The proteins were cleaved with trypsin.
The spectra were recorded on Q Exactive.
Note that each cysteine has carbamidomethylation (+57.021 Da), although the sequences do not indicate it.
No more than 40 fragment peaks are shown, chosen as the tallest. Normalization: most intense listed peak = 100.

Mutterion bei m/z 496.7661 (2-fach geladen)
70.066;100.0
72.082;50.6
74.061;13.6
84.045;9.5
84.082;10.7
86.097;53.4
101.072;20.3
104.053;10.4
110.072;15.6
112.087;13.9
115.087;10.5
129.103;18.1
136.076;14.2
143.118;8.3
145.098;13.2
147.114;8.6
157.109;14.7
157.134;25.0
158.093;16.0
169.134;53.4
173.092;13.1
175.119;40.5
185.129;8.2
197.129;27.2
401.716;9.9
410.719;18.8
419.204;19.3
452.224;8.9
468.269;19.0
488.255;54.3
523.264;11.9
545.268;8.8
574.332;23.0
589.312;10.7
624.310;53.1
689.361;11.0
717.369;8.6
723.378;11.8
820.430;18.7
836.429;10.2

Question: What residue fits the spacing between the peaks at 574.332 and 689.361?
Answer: The gap amounts to 115.029; the matching residue is aspartate (D) at residue mass 115.027.

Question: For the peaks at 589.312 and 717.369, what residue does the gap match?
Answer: Gap of 128.057 observed, consistent with residue mass 128.059 for glutamine (Q).

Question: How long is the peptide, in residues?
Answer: 8 residues.

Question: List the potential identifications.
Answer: RFDGIQTR (secure, 99%)

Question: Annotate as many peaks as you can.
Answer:
74.061: T immonium
84.045: Q-NH3 immonium
86.097: L/I immonium
101.072: Q immonium
112.087: R-NH3 immonium
157.109: y1-H2O
158.093: y1-NH3
175.119: y1
419.204: b3
488.255: precursor-NH3^2+
574.332: y5
589.312: b5
689.361: y6
717.369: b6
836.429: y7

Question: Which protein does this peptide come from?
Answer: Phasin family protein (MXAN_3079, Q1D7U1), residues 125 to 132.